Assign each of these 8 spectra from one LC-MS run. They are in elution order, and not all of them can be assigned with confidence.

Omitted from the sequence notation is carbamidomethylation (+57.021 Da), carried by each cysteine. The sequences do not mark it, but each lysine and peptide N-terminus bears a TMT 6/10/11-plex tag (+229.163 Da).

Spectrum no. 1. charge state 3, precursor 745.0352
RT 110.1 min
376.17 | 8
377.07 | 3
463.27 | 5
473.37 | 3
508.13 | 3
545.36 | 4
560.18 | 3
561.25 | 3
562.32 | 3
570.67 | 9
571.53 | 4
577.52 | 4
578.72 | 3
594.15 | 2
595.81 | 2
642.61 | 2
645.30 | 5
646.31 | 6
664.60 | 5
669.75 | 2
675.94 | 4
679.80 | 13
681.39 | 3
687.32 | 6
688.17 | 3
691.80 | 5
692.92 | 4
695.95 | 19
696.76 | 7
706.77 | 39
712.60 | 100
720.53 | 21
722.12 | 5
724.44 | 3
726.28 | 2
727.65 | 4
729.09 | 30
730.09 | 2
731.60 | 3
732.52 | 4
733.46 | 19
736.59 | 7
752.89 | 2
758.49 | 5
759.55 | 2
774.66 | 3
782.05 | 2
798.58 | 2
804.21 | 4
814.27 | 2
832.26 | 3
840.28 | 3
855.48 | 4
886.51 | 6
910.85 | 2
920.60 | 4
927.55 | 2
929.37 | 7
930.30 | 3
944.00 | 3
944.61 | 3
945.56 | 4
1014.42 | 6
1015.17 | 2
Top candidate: SDIAAAQQSGMS[Phospho]LSNSK
Probability: 75%
Alternative assignments: SDIAAAQQS[Phospho]GMSLSNSK, probability 20%; SDIAAAQQSGMSLS[Phospho]NSK, probability 5%
Too few site-determining ions to place the modification firmly.
Interpreted peaks, assuming the first:
376.17 | 8 y1
377.07 | 3 y1 M+1
463.27 | 5 y2
473.37 | 3 n/a
508.13 | 3 n/a
545.36 | 4 b3
560.18 | 3 n/a
561.25 | 3 n/a
562.32 | 3 n/a
570.67 | 9 b10-H2O^2
571.53 | 4 n/a
577.52 | 4 n/a
578.72 | 3 n/a
594.15 | 2 n/a
595.81 | 2 n/a
642.61 | 2 n/a
645.30 | 5 n/a
646.31 | 6 n/a
664.60 | 5 n/a
669.75 | 2 n/a
675.94 | 4 n/a
679.80 | 13 b12-H3PO4^2
681.39 | 3 n/a
687.32 | 6 b5
688.17 | 3 b5 M+1
691.80 | 5 n/a
692.92 | 4 n/a
695.95 | 19 n/a
696.76 | 7 n/a
706.77 | 39 n/a
712.60 | 100 precursor-H3PO4^3
720.53 | 21 n/a
722.12 | 5 n/a
724.44 | 3 n/a
726.28 | 2 n/a
727.65 | 4 n/a
729.09 | 30 b12^2
730.09 | 2 n/a
731.60 | 3 n/a
732.52 | 4 n/a
733.46 | 19 n/a
736.59 | 7 n/a
752.89 | 2 n/a
758.49 | 5 b6
759.55 | 2 b6 M+1
774.66 | 3 n/a
782.05 | 2 n/a
798.58 | 2 n/a
804.21 | 4 n/a
814.27 | 2 n/a
832.26 | 3 n/a
840.28 | 3 n/a
855.48 | 4 n/a
886.51 | 6 b7
910.85 | 2 n/a
920.60 | 4 n/a
927.55 | 2 n/a
929.37 | 7 n/a
930.30 | 3 n/a
944.00 | 3 n/a
944.61 | 3 n/a
945.56 | 4 n/a
1014.42 | 6 n/a
1015.17 | 2 n/a

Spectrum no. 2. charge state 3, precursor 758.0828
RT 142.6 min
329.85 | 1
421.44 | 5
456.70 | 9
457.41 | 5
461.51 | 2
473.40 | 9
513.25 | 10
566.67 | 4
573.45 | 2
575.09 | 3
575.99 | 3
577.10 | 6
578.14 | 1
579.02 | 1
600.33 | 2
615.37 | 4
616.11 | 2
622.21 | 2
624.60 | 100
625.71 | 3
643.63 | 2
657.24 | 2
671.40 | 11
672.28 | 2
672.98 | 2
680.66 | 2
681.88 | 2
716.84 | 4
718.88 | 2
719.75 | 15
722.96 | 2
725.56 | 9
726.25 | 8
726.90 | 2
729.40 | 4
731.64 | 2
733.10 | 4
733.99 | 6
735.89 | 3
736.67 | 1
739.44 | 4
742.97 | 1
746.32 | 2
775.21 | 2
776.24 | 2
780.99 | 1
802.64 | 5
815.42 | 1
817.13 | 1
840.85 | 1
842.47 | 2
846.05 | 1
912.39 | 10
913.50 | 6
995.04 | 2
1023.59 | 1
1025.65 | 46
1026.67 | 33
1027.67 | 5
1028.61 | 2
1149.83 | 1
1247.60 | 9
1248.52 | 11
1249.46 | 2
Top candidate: ALGGELAAIPSS[Phospho]PQPTPK
Probability: 70%
Alternative assignments: ALGGELAAIPSSPQPT[Phospho]PK, probability 10%; ALGGELAAIPS[Phospho]SPQPTPK, probability 5%
Too few site-determining ions to place the modification firmly.
Interpreted peaks, assuming the first:
329.85 | 1 n/a
421.44 | 5 n/a
456.70 | 9 b8^2
457.41 | 5 n/a
461.51 | 2 n/a
473.40 | 9 y2
513.25 | 10 b9^2
566.67 | 4 n/a
573.45 | 2 n/a
575.09 | 3 n/a
575.99 | 3 n/a
577.10 | 6 n/a
578.14 | 1 n/a
579.02 | 1 n/a
600.33 | 2 n/a
615.37 | 4 y9-H2O^2
616.11 | 2 n/a
622.21 | 2 n/a
624.60 | 100 y9^2
625.71 | 3 n/a
643.63 | 2 n/a
657.24 | 2 n/a
671.40 | 11 y4
672.28 | 2 y4 M+1
672.98 | 2 n/a
680.66 | 2 n/a
681.88 | 2 n/a
716.84 | 4 n/a
718.88 | 2 n/a
719.75 | 15 n/a
722.96 | 2 n/a
725.56 | 9 precursor-H3PO4^3
726.25 | 8 n/a
726.90 | 2 n/a
729.40 | 4 n/a
731.64 | 2 n/a
733.10 | 4 n/a
733.99 | 6 n/a
735.89 | 3 n/a
736.67 | 1 n/a
739.44 | 4 n/a
742.97 | 1 n/a
746.32 | 2 n/a
775.21 | 2 n/a
776.24 | 2 n/a
780.99 | 1 n/a
802.64 | 5 n/a
815.42 | 1 n/a
817.13 | 1 n/a
840.85 | 1 n/a
842.47 | 2 n/a
846.05 | 1 n/a
912.39 | 10 b8
913.50 | 6 b8 M+1
995.04 | 2 n/a
1023.59 | 1 n/a
1025.65 | 46 b9
1026.67 | 33 b9 M+1
1027.67 | 5 n/a
1028.61 | 2 n/a
1149.83 | 1 n/a
1247.60 | 9 y9
1248.52 | 11 n/a
1249.46 | 2 n/a

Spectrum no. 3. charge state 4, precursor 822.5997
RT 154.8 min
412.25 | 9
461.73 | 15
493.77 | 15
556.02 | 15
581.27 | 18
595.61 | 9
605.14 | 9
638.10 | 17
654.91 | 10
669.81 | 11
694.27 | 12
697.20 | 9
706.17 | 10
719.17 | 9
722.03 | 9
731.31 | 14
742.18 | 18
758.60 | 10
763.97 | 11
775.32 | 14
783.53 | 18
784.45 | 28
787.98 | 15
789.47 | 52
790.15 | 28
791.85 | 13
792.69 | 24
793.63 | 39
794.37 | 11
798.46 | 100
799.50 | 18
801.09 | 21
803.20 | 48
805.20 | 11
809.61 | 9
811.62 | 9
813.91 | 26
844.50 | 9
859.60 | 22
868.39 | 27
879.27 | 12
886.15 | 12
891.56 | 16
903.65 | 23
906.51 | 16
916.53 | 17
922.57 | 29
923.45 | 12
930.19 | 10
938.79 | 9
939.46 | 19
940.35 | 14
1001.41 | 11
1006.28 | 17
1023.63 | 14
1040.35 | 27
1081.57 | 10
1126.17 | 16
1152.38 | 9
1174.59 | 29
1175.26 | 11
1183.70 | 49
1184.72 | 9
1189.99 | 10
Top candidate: YSDVEVPASVTGHSFASDGDS[Phospho]GTCS[Phospho]PLR
Probability: 45%
Alternative assignments: YSDVEVPASVTGHSFASDGDSGT[Phospho]CS[Phospho]PLR, probability 35%; YSDVEVPASVTGHSFAS[Phospho]DGDSGTCS[Phospho]PLR, probability 5%
Too few site-determining ions to place the modification firmly.
Interpreted peaks, assuming the first:
412.25 | 9 n/a
461.73 | 15 n/a
493.77 | 15 n/a
556.02 | 15 n/a
581.27 | 18 n/a
595.61 | 9 n/a
605.14 | 9 n/a
638.10 | 17 n/a
654.91 | 10 n/a
669.81 | 11 n/a
694.27 | 12 b4 or y5-H2O
697.20 | 9 n/a
706.17 | 10 n/a
719.17 | 9 n/a
722.03 | 9 n/a
731.31 | 14 n/a
742.18 | 18 n/a
758.60 | 10 n/a
763.97 | 11 n/a
775.32 | 14 n/a
783.53 | 18 n/a
784.45 | 28 n/a
787.98 | 15 n/a
789.47 | 52 y22^3
790.15 | 28 n/a
791.85 | 13 n/a
792.69 | 24 n/a
793.63 | 39 n/a
794.37 | 11 n/a
798.46 | 100 precursor-H3PO4^4
799.50 | 18 n/a
801.09 | 21 n/a
803.20 | 48 n/a
805.20 | 11 n/a
809.61 | 9 n/a
811.62 | 9 n/a
813.91 | 26 n/a
844.50 | 9 n/a
859.60 | 22 n/a
868.39 | 27 n/a
879.27 | 12 n/a
886.15 | 12 n/a
891.56 | 16 n/a
903.65 | 23 b15^2
906.51 | 16 n/a
916.53 | 17 n/a
922.57 | 29 b6
923.45 | 12 b6 M+1
930.19 | 10 n/a
938.79 | 9 n/a
939.46 | 19 y8-H3PO4 or b16^2
940.35 | 14 n/a
1001.41 | 11 n/a
1006.28 | 17 y18^2
1023.63 | 14 n/a
1040.35 | 27 n/a
1081.57 | 10 n/a
1126.17 | 16 b20^2 or y21-H2O^2
1152.38 | 9 y9
1174.59 | 29 n/a
1175.26 | 11 n/a
1183.70 | 49 y22^2
1184.72 | 9 n/a
1189.99 | 10 n/a

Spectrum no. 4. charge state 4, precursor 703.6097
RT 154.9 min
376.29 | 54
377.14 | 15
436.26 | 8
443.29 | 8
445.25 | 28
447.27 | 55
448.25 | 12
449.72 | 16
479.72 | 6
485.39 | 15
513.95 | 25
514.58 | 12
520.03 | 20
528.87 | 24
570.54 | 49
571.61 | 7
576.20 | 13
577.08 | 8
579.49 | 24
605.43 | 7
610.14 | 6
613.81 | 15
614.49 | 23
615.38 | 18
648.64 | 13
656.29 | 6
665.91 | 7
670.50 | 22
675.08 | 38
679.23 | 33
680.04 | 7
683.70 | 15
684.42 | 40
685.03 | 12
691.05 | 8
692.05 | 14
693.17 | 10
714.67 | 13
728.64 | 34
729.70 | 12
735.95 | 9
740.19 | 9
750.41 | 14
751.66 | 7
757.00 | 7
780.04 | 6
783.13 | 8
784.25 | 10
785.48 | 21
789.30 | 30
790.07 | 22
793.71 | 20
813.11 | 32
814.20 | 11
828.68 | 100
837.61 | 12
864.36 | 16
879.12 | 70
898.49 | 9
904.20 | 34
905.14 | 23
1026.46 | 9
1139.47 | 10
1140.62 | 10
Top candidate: QVQEAIAGISSAAQATS[Phospho]PTDEAK
Probability: 85%
Alternative assignments: QVQEAIAGISSAAQATSPT[Phospho]DEAK, probability 5%
Too few site-determining ions to place the modification firmly.
Interpreted peaks, assuming the first:
376.29 | 54 y1
377.14 | 15 y1 M+1
436.26 | 8 n/a
443.29 | 8 n/a
445.25 | 28 y6^2
447.27 | 55 y2
448.25 | 12 y2 M+1
449.72 | 16 n/a
479.72 | 6 y7-H3PO4^2
485.39 | 15 n/a
513.95 | 25 n/a
514.58 | 12 n/a
520.03 | 20 n/a
528.87 | 24 y7^2
570.54 | 49 b9^2
571.61 | 7 n/a
576.20 | 13 y3
577.08 | 8 n/a
579.49 | 24 y8^2
605.43 | 7 n/a
610.14 | 6 n/a
613.81 | 15 n/a
614.49 | 23 n/a
615.38 | 18 n/a
648.64 | 13 n/a
656.29 | 6 n/a
665.91 | 7 n/a
670.50 | 22 n/a
675.08 | 38 n/a
679.23 | 33 precursor-H3PO4^4
680.04 | 7 n/a
683.70 | 15 n/a
684.42 | 40 n/a
685.03 | 12 n/a
691.05 | 8 n/a
692.05 | 14 n/a
693.17 | 10 n/a
714.67 | 13 n/a
728.64 | 34 b13^2
729.70 | 12 n/a
735.95 | 9 n/a
740.19 | 9 n/a
750.41 | 14 n/a
751.66 | 7 n/a
757.00 | 7 n/a
780.04 | 6 n/a
783.13 | 8 n/a
784.25 | 10 n/a
785.48 | 21 b5
789.30 | 30 n/a
790.07 | 22 n/a
793.71 | 20 y13^2
813.11 | 32 n/a
814.20 | 11 n/a
828.68 | 100 n/a
837.61 | 12 n/a
864.36 | 16 n/a
879.12 | 70 n/a
898.49 | 9 b6
904.20 | 34 n/a
905.14 | 23 n/a
1026.46 | 9 b8
1139.47 | 10 b9 or y8-H2O
1140.62 | 10 n/a

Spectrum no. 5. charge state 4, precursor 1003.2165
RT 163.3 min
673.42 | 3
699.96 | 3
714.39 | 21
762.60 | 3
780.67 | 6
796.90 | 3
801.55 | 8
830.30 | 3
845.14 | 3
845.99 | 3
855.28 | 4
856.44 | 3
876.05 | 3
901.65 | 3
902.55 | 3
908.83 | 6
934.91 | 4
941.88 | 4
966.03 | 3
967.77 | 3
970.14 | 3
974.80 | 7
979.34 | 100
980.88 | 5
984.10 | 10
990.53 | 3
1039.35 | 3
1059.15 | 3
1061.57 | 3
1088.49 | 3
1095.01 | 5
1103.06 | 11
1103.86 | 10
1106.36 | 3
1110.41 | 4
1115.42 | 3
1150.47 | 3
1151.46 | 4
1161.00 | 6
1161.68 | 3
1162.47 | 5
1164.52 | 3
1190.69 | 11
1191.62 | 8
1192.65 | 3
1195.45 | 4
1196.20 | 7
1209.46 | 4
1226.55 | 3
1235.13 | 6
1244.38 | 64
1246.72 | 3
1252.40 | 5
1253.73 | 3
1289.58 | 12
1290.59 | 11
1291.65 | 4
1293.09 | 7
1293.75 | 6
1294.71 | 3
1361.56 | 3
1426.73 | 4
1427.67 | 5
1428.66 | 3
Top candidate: AELEEMEEVHPS[Phospho]DEEEEETKAESFYQK
Probability: 95%
Interpreted peaks:
673.42 | 3 n/a
699.96 | 3 n/a
714.39 | 21 n/a
762.60 | 3 n/a
780.67 | 6 n/a
796.90 | 3 n/a
801.55 | 8 b5
830.30 | 3 n/a
845.14 | 3 n/a
845.99 | 3 n/a
855.28 | 4 n/a
856.44 | 3 n/a
876.05 | 3 n/a
901.65 | 3 y5
902.55 | 3 n/a
908.83 | 6 n/a
934.91 | 4 n/a
941.88 | 4 n/a
966.03 | 3 n/a
967.77 | 3 n/a
970.14 | 3 n/a
974.80 | 7 n/a
979.34 | 100 n/a
980.88 | 5 n/a
984.10 | 10 n/a
990.53 | 3 n/a
1039.35 | 3 n/a
1059.15 | 3 n/a
1061.57 | 3 b7
1088.49 | 3 n/a
1095.01 | 5 n/a
1103.06 | 11 y14^2
1103.86 | 10 n/a
1106.36 | 3 n/a
1110.41 | 4 n/a
1115.42 | 3 n/a
1150.47 | 3 n/a
1151.46 | 4 n/a
1161.00 | 6 n/a
1161.68 | 3 n/a
1162.47 | 5 n/a
1164.52 | 3 n/a
1190.69 | 11 b8
1191.62 | 8 b8 M+1
1192.65 | 3 n/a
1195.45 | 4 n/a
1196.20 | 7 n/a
1209.46 | 4 n/a
1226.55 | 3 n/a
1235.13 | 6 n/a
1244.38 | 64 y16^2
1246.72 | 3 n/a
1252.40 | 5 n/a
1253.73 | 3 n/a
1289.58 | 12 b9
1290.59 | 11 b9 M+1
1291.65 | 4 n/a
1293.09 | 7 n/a
1293.75 | 6 n/a
1294.71 | 3 n/a
1361.56 | 3 n/a
1426.73 | 4 b10
1427.67 | 5 b10 M+1
1428.66 | 3 n/a

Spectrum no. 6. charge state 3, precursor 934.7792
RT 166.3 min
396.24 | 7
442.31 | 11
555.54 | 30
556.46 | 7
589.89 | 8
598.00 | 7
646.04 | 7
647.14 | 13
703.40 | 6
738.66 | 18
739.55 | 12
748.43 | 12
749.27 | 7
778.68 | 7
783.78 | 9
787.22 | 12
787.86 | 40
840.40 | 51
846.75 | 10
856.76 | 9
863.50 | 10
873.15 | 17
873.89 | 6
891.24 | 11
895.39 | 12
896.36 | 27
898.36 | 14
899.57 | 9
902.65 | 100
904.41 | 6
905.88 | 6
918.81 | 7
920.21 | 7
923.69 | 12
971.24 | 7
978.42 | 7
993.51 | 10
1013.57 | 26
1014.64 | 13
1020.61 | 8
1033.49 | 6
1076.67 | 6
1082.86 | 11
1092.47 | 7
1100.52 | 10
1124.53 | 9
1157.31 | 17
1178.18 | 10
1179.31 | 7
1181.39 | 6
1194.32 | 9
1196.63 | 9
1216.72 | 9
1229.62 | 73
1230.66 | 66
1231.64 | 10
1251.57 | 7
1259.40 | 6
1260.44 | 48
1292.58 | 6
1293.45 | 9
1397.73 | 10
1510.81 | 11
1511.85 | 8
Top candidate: LVLPMDDSEPALNSLDDTRHS[Phospho]PA
Probability: 80%
Alternative assignments: LVLPMDDSEPALNSLDDT[Phospho]RHSPA, probability 15%
Too few site-determining ions to place the modification firmly.
Interpreted peaks, assuming the first:
396.24 | 7 n/a
442.31 | 11 b2
555.54 | 30 b3
556.46 | 7 b3 M+1
589.89 | 8 y10^2
598.00 | 7 y11-H3PO4^2
646.04 | 7 n/a
647.14 | 13 y5 or y11^2
703.40 | 6 y12^2
738.66 | 18 y13^2 or y14-H3PO4^2
739.55 | 12 n/a
748.43 | 12 y6
749.27 | 7 y6 M+1
778.68 | 7 n/a
783.78 | 9 n/a
787.22 | 12 y14^2
787.86 | 40 n/a
840.40 | 51 b21-H3PO4^3
846.75 | 10 n/a
856.76 | 9 b14^2
863.50 | 10 y7
873.15 | 17 n/a
873.89 | 6 n/a
891.24 | 11 n/a
895.39 | 12 y16^2
896.36 | 27 n/a
898.36 | 14 b6
899.57 | 9 n/a
902.65 | 100 n/a
904.41 | 6 n/a
905.88 | 6 n/a
918.81 | 7 n/a
920.21 | 7 n/a
923.69 | 12 n/a
971.24 | 7 n/a
978.42 | 7 y8
993.51 | 10 y9-H3PO4
1013.57 | 26 b7
1014.64 | 13 b7 M+1
1020.61 | 8 n/a
1033.49 | 6 n/a
1076.67 | 6 n/a
1082.86 | 11 n/a
1092.47 | 7 n/a
1100.52 | 10 b8
1124.53 | 9 y20^2
1157.31 | 17 n/a
1178.18 | 10 n/a
1179.31 | 7 n/a
1181.39 | 6 n/a
1194.32 | 9 n/a
1196.63 | 9 n/a
1216.72 | 9 n/a
1229.62 | 73 b9
1230.66 | 66 n/a
1231.64 | 10 n/a
1251.57 | 7 n/a
1259.40 | 6 n/a
1260.44 | 48 n/a
1292.58 | 6 y11
1293.45 | 9 n/a
1397.73 | 10 b11
1510.81 | 11 b12
1511.85 | 8 b12 M+1

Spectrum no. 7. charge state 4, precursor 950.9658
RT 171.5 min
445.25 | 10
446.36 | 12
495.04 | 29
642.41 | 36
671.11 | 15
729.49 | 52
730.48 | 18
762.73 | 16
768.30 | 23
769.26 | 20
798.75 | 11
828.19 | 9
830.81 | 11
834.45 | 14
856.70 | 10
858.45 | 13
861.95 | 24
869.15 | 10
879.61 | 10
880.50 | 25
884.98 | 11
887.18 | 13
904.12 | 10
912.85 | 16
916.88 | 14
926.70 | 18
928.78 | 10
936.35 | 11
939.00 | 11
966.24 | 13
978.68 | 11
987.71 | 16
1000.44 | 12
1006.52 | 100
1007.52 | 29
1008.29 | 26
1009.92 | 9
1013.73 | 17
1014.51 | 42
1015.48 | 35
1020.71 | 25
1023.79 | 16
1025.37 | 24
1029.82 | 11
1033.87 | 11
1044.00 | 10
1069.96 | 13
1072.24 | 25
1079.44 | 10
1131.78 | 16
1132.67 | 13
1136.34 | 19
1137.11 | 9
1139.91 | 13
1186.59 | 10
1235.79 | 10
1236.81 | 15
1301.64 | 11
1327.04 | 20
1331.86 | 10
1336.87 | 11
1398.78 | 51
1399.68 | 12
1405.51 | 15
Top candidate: SSPGLYTAPVQDSLQPTAVS[Phospho]PTYSSDISPVSPSR
Probability: 60%
Alternative assignments: SSPGLYTAPVQDSLQPTAVSPT[Phospho]YSSDISPVSPSR, probability 5%; SSPGLYTAPVQDSLQPTAVSPTY[Phospho]SSDISPVSPSR, probability 5%; SSPGLYTAPVQDSLQPTAVSPTYSS[Phospho]DISPVSPSR, probability 5%
Too few site-determining ions to place the modification firmly.
Interpreted peaks, assuming the first:
445.25 | 10 n/a
446.36 | 12 y4
495.04 | 29 n/a
642.41 | 36 y6
671.11 | 15 n/a
729.49 | 52 y7
730.48 | 18 y7 M+1
762.73 | 16 n/a
768.30 | 23 n/a
769.26 | 20 n/a
798.75 | 11 n/a
828.19 | 9 n/a
830.81 | 11 n/a
834.45 | 14 b6
856.70 | 10 n/a
858.45 | 13 n/a
861.95 | 24 n/a
869.15 | 10 n/a
879.61 | 10 n/a
880.50 | 25 n/a
884.98 | 11 n/a
887.18 | 13 n/a
904.12 | 10 n/a
912.85 | 16 n/a
916.88 | 14 n/a
926.70 | 18 precursor-H3PO4^4
928.78 | 10 n/a
936.35 | 11 n/a
939.00 | 11 n/a
966.24 | 13 y18^2
978.68 | 11 n/a
987.71 | 16 n/a
1000.44 | 12 n/a
1006.52 | 100 b8
1007.52 | 29 b8 M+1
1008.29 | 26 n/a
1009.92 | 9 n/a
1013.73 | 17 n/a
1014.51 | 42 y19^2
1015.48 | 35 n/a
1020.71 | 25 n/a
1023.79 | 16 n/a
1025.37 | 24 n/a
1029.82 | 11 y20-H3PO4^2
1033.87 | 11 n/a
1044.00 | 10 n/a
1069.96 | 13 n/a
1072.24 | 25 n/a
1079.44 | 10 n/a
1131.78 | 16 y11
1132.67 | 13 y11 M+1
1136.34 | 19 n/a
1137.11 | 9 n/a
1139.91 | 13 n/a
1186.59 | 10 n/a
1235.79 | 10 n/a
1236.81 | 15 n/a
1301.64 | 11 n/a
1327.04 | 20 n/a
1331.86 | 10 n/a
1336.87 | 11 n/a
1398.78 | 51 n/a
1399.68 | 12 n/a
1405.51 | 15 n/a

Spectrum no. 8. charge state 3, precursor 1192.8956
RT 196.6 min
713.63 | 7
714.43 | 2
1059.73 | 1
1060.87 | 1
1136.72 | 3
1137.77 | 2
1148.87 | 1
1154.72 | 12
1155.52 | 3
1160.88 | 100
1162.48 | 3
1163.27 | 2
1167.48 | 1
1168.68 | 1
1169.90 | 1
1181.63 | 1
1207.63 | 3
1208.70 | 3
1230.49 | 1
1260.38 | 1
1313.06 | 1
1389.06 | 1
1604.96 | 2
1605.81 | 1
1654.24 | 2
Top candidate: STEESLSEDAFTESELS[Phospho]PIREELLSSEPR
Probability: 35%
Alternative assignments: STEESLSEDAFTES[Phospho]ELSPIREELLSSEPR, probability 10%; STEESLSEDAFT[Phospho]ESELSPIREELLSSEPR, probability 5%
Too few site-determining ions to place the modification firmly.
Interpreted peaks, assuming the first:
713.63 | 7 n/a
714.43 | 2 n/a
1059.73 | 1 n/a
1060.87 | 1 n/a
1136.72 | 3 y20-H3PO4^2
1137.77 | 2 n/a
1148.87 | 1 n/a
1154.72 | 12 n/a
1155.52 | 3 n/a
1160.88 | 100 n/a
1162.48 | 3 n/a
1163.27 | 2 n/a
1167.48 | 1 n/a
1168.68 | 1 n/a
1169.90 | 1 n/a
1181.63 | 1 n/a
1207.63 | 3 b9
1208.70 | 3 n/a
1230.49 | 1 n/a
1260.38 | 1 n/a
1313.06 | 1 n/a
1389.06 | 1 n/a
1604.96 | 2 n/a
1605.81 | 1 n/a
1654.24 | 2 n/a

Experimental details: Taxon: Mus musculus. The study asks how striatal RasGRP1 contributes to L-DOPA-induced dyskinesia in a 6-hydroxydopamine lesioned mouse model of Parkinson disease. Striatum from wild type and RasGRP1 knockout mice treated with L-DOPA was analysed by TMT-labelled phosphoproteomics, with both genotypes multiplexed in each plex. Experimental condition: material: striatum; treatment: L-DOPA; extract: phosphopeptide enrichment (Fe-NTA). Cleaved with trypsin. How were the spectra acquired? On Orbitrap Fusion, using CID. Expect fragment mass errors of up to 0.5 m/z.